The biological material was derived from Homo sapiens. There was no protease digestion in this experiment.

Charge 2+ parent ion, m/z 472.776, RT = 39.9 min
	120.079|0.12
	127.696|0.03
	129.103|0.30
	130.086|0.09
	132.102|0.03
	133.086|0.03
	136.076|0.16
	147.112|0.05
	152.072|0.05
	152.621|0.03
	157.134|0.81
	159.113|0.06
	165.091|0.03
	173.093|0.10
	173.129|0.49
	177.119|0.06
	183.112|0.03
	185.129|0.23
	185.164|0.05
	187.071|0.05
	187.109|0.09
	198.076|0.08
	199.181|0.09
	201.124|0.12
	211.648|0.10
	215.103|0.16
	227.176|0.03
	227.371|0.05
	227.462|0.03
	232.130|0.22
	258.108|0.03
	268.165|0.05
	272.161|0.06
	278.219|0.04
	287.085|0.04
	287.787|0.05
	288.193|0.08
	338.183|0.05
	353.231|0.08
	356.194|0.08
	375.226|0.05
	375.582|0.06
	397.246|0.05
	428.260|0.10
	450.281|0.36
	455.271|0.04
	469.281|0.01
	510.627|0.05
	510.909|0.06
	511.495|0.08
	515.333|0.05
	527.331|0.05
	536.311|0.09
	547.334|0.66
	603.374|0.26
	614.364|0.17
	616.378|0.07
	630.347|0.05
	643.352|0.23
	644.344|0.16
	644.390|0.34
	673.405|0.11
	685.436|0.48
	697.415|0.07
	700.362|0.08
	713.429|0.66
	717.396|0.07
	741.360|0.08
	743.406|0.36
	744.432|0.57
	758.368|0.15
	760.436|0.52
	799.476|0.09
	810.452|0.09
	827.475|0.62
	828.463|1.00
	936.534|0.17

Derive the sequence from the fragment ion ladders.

Neutral precursor mass: 943.537 Da, from m/z 472.776 at charge 2+.

Reading the y ions from the C-terminus, with water plus a proton (19.018) as the start:
y2 232.130: +213.112 = tentatively G + R, or N + V, order unknown
y(n) 673.405: +441.275 = an unread stretch
y(n) 760.436: +87.031 = S
What remains between the final y ion and the whole peptide (MH+)? 184.11 = tentatively A + L/I, order unknown

Beginning at a proton (1.007), read the b ions from the N-terminus:
b2 185.129: +184.122 = tentatively A + L/I, order unknown
b3 272.161: +87.032 = S
b4 428.260: +156.099 = R
b5 527.331: +99.071 = V
b6 614.364: +87.033 = S
b7 713.429: +99.065 = V
b8 827.475: +114.046 = N
What is left from the last b ion to MH+ less water: 99.06 = V

These singly charged ions give only part of the sequence: [184.122 Da]SRVSVNV.

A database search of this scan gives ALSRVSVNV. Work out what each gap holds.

The gap of 184.122 is AL, calculated 184.121.
Peptide mass: 943.545 Da (calculated).

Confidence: 99%
Annotated peaks: a2 at 157.13, b7 at 713.43, b8 at 827.48, y7 at 760.44, a7 at 685.44, y7-NH3 at 743.41, b2 at 185.13, y2 at 232.13, b6 at 614.36, y2-NH3 at 215.10, y6 at 673.41, b4 at 428.26, a8 at 799.48, b8-NH3 at 810.45, b3 at 272.16, b5 at 527.33